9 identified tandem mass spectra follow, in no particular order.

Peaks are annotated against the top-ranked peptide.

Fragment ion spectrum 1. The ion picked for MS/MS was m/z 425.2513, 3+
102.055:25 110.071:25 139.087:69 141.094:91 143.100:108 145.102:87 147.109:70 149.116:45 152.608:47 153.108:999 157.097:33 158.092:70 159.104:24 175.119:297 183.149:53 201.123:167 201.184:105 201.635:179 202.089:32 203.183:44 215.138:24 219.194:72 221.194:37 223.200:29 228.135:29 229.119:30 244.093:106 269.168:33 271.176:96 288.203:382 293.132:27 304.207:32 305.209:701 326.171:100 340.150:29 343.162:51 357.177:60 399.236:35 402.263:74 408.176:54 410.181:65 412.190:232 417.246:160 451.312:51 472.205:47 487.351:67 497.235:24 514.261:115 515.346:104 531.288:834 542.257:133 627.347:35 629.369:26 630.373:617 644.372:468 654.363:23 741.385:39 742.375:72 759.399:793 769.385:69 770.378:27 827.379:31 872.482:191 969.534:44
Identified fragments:
mz,ion
102.055,imm E
158.092,y1-NH3
175.119,y1
201.123,internal-ID-CO
228.135,internal-IN
229.119,internal-ID
244.093,internal-NE
271.176,y2-NH3
288.203,y2
343.162,internal-DIN
357.177,internal-INE
399.236,y3-H2O
402.263,b1
417.246,y3
472.205,internal-DINE
487.351,a2
514.261,y4-NH3
515.346,b2
531.288,y4
627.347,y5-NH3
630.373,b3
644.372,y5
741.385,y6-H2O
742.375,y6-NH3
759.399,y6
872.482,y7
ID: (+304.21)-PIDINELR (prob. 0.99)
Elemental formula: C49[13C]7H96N15[15N]O17
Mass error: -1.9 ppm
Explained intensity: 56%
Order not fixed by the main ion series: none

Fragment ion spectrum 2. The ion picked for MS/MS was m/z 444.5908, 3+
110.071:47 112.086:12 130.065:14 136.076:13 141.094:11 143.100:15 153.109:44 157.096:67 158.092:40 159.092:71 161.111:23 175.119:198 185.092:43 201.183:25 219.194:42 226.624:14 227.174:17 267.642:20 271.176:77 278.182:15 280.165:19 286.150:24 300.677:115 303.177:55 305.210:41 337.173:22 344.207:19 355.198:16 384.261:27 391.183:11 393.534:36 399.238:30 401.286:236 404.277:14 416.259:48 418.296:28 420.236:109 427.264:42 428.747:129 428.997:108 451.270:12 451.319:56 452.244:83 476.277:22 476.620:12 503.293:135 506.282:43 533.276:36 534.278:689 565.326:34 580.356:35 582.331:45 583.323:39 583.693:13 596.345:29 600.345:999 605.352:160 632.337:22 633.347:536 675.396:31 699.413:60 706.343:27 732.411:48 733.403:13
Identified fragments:
mz,ion
112.086,imm R-NH3
157.096,internal-PS-CO
158.092,y1-NH3
175.119,y1
185.092,internal-PS
286.150,y3-NH3
300.677,y6++
303.177,y3
305.210,intact tag
355.198,internal-PSLG
399.238,y4-NH3
416.259,y4
420.236,b1
503.293,y5
506.282,a2
534.278,b2
582.331,y6-H2O
583.323,y6-NH3
600.345,y6
605.352,a3
633.347,b3
699.413,y7
732.411,b4
ID: (+304.21)-DNVVPSLGAR (prob. 0.99)
Elemental formula: C50[13C]7H98N17[15N]O18
Mass error: -0.4 ppm
Explained intensity: 69%
Order not fixed by the main ion series: G8-A9

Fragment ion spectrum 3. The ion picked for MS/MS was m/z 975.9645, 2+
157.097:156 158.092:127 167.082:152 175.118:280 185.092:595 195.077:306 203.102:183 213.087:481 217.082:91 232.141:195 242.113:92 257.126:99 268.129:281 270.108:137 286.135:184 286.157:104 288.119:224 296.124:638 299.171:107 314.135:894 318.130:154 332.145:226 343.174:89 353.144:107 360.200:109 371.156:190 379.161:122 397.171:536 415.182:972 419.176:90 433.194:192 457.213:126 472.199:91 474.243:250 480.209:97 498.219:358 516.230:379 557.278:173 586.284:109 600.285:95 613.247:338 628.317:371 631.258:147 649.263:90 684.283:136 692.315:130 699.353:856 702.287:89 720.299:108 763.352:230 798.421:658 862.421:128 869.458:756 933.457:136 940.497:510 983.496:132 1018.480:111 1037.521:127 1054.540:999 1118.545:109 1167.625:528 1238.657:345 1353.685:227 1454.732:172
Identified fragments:
mz,ion
158.092,y1-NH3
175.118,y1
203.102,a2
213.087,b2-H2O
232.141,y2
257.126,internal-NAA
270.108,internal-TDA-H2O
288.119,internal-TDA
299.171,internal-ALN
314.135,b3-H2O
318.130,internal-TTD
332.145,b3
343.174,y3-NH3
360.200,y3
415.182,b4-H2O
419.176,internal-TTTD
433.194,b4
457.213,y4-NH3
474.243,y4
516.230,b5-H2O
557.278,y5-CH4SO
628.317,y6-CH4SO
631.258,b6-H2O
649.263,b6
692.315,y6
699.353,y7-CH4SO
702.287,b7-H2O
720.299,b7
763.352,y7
798.421,y8-CH4SO
862.421,y8
869.458,y9-CH4SO
933.457,y9
940.497,y10-CH4SO
1018.480,b10
1054.540,y11-CH4SO
1118.545,y11
1167.625,y12-CH4SO
1238.657,y13-CH4SO
1353.685,y14-CH4SO
1454.732,y15-CH4SO
ID: (+42.01)-STTTTDALNAAVAAM(+15.99)NQGR (prob. 0.99)
Elemental formula: C77H131N25O32S
Mass error: +1.6 ppm
Explained intensity: 71%
Order not fixed by the main ion series: S1-T3, T5-D6, N9-A10, A14-M15

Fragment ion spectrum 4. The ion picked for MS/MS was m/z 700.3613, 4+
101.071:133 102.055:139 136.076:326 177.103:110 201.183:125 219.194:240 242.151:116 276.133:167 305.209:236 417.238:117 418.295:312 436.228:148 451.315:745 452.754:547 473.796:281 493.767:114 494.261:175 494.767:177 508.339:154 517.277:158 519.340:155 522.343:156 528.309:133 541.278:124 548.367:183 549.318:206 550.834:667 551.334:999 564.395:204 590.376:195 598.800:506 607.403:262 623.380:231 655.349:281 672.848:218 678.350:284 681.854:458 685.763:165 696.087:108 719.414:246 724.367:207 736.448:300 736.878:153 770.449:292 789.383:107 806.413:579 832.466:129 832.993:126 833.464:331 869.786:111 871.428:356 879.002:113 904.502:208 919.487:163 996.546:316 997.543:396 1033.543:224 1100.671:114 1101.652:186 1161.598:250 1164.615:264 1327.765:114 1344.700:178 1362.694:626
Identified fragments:
mz,ion
101.071,imm Q
102.055,imm E
276.133,internal-AGF
305.209,intact tag
418.295,b1
436.228,y3
519.340,b2
549.318,y4
590.376,b3
672.848,y12-H2O++
678.350,y5
681.854,y12++
719.414,b4
736.878,y13-H2O++
789.383,y6-NH3
806.413,y6
833.464,b5
904.502,b6
919.487,y7
1033.543,b7
1161.598,b9
1164.615,y10
1344.700,y12-H2O
1362.694,y12
ID: (+304.21)-ITAENAEAGFQPTSGTLQELNFR (prob. 0.99)
Elemental formula: C115[13C]7H192N33[15N]O41
Mass error: -1.0 ppm
Explained intensity: 37%
Order not fixed by the main ion series: A8-G9, F10-Q11, P12-T13, S14-T16, N21-R23

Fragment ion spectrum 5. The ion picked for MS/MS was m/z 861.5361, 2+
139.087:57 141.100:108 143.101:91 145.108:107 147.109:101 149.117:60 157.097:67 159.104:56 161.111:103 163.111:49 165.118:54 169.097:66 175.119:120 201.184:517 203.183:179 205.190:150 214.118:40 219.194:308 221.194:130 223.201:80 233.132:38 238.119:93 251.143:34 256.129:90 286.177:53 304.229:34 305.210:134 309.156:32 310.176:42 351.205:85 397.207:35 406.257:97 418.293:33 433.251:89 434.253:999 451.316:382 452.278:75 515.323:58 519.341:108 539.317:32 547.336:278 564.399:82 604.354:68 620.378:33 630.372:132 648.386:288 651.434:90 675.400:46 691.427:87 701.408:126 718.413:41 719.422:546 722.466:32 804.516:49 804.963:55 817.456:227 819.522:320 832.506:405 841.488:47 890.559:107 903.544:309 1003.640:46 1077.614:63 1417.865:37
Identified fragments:
mz,ion
141.100,internal-AP-CO
169.097,internal-AP
238.119,internal-PAS-H2O
256.129,internal-PAS
286.177,internal-ITA
305.210,intact tag
406.257,a1
434.253,b1
451.316,y1
519.341,a2
547.336,b2
564.399,y2
630.372,b3-H2O
648.386,b3
651.434,y3
691.427,a4
701.408,b4-H2O
719.422,b4
722.466,y4
804.516,a5
819.522,y5
832.506,b5
890.559,y6
903.544,b6
1003.640,y7
ID: (+304.21)-EITALAPASIK(+304.21) (prob. 0.99)
Elemental formula: C64[13C]14H136N18[15N]2O22
Mass error: +1.6 ppm
Explained intensity: 59%
Order not fixed by the main ion series: none

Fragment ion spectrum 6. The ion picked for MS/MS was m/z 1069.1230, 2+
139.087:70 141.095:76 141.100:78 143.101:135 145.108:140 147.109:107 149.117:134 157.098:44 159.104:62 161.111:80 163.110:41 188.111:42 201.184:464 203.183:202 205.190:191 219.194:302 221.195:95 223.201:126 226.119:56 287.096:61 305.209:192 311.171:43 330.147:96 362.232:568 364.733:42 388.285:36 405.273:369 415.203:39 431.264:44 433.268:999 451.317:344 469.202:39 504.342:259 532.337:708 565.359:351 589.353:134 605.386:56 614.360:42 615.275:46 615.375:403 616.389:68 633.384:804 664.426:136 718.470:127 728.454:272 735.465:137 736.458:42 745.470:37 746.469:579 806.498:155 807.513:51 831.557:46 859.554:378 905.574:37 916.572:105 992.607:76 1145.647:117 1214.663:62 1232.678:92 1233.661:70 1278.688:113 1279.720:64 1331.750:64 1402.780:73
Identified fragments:
mz,ion
287.096,internal-GGGD
305.209,intact tag
362.232,b1
405.273,a2
433.268,b2
451.317,y1
504.342,a3
532.337,b3
565.359,y2
605.386,a4
615.375,b4-H2O
633.384,b4
664.426,y3
718.470,a5
728.454,b5-H2O
735.465,y4
746.469,b5
806.498,y5
831.557,a6
859.554,b6
905.574,y6
916.572,b7
992.607,y7
1145.647,b10
1214.663,b11-H2O
1232.678,b11
1278.688,y11
1331.750,b12
1402.780,b13
ID: (+304.21)-GAVTIIGGGDSVAAVNK(+304.21) (prob. 0.99)
Elemental formula: C79[13C]14H161N25[15N]2O29
Mass error: -2.3 ppm
Explained intensity: 70%
Order not fixed by the main ion series: G8-D10

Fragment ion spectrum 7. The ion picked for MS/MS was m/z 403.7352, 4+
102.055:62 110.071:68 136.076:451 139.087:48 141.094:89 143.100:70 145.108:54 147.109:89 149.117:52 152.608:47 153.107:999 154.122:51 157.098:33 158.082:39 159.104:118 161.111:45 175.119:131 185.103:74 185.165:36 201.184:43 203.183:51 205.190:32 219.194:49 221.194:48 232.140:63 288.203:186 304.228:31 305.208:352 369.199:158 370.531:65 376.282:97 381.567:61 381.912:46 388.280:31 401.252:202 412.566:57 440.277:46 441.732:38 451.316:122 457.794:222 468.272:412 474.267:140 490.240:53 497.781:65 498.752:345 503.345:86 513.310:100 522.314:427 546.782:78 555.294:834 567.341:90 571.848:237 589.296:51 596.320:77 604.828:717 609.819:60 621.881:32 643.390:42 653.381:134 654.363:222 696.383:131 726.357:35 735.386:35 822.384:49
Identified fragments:
mz,ion
102.055,imm E
110.071,imm H
175.119,y1
288.203,y2
370.531,y9+++
376.282,a1
441.732,y7++
474.267,y4
490.240,y8-NH3++
498.752,y8++
503.345,b2
546.782,y9-NH3++
555.294,y9++
589.296,y5
596.320,y10-NH3++
604.828,y10++
726.357,y6
ID: (+304.21)-VVLNRHDGELR (prob. 0.99)
Elemental formula: C62[13C]7H118N23[15N]O20
Mass error: -2.6 ppm
Explained intensity: 34%
Order not fixed by the main ion series: G8-E9

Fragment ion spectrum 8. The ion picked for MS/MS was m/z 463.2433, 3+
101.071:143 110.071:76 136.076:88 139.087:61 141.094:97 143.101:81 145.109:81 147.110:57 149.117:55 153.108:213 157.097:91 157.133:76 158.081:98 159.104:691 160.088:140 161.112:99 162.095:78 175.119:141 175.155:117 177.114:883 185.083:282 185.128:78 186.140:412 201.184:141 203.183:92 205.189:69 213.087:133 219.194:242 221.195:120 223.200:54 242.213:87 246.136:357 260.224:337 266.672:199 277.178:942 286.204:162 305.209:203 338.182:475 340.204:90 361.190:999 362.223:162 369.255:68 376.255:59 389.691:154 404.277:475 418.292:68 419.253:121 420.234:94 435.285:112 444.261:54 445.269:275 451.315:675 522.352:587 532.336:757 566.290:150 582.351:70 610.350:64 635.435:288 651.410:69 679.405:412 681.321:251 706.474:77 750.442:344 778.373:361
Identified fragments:
mz,ion
136.076,imm Y
175.119,y1
338.182,y2
389.691,y6++
435.285,a2
445.269,b2-H2O
566.290,y4
582.351,a3
610.350,b3
681.321,y5
778.373,y6
ID: (+304.21)-GTFPDLDYR (prob. 0.90)
Elemental formula: C56[13C]7H94N15[15N]O19
Mass error: -0.4 ppm
Explained intensity: 15%
Order not fixed by the main ion series: G1-F3, L6-D7

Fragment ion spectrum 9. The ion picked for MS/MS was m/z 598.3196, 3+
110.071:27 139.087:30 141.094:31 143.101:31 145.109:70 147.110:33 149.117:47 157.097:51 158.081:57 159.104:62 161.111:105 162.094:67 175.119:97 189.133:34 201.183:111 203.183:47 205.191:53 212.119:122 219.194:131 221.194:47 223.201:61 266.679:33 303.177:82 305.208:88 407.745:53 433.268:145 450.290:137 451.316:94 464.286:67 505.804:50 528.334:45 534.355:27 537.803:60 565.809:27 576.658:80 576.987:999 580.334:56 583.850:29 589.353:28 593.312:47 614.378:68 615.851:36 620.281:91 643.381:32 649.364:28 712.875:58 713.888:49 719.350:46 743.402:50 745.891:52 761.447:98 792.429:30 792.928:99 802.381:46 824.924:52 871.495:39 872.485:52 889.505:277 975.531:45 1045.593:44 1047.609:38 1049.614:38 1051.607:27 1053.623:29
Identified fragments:
mz,ion
175.119,y1
266.679,b2++
303.177,y2
407.745,b5++
464.286,b6++
537.803,b7++
576.987,p-CH4SO+++
615.851,b9++
620.281,y5
643.381,b3-NH3
719.350,y6
745.891,b11++
802.381,y7-CH4SO
ID: (+304.21)-ARQPGIM(+15.99)VGMEQR (prob. 0.90)
Elemental formula: C67[13C]7H129N24[15N]O22S2
Mass error: -1.2 ppm
Explained intensity: 35%
Order not fixed by the main ion series: A1-R2, Q3-G5, M10-E11

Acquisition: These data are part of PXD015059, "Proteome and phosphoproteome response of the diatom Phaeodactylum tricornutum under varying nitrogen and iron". In terms of species, the sample is from Phaeodactylum tricornutum. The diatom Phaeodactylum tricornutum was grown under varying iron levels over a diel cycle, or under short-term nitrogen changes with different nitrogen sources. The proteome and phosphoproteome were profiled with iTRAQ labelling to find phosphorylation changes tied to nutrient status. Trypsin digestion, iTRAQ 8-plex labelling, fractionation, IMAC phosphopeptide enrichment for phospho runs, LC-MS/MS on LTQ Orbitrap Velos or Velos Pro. Digestion of the proteins employed trypsin. Which instrument? LTQ Orbitrap Velos.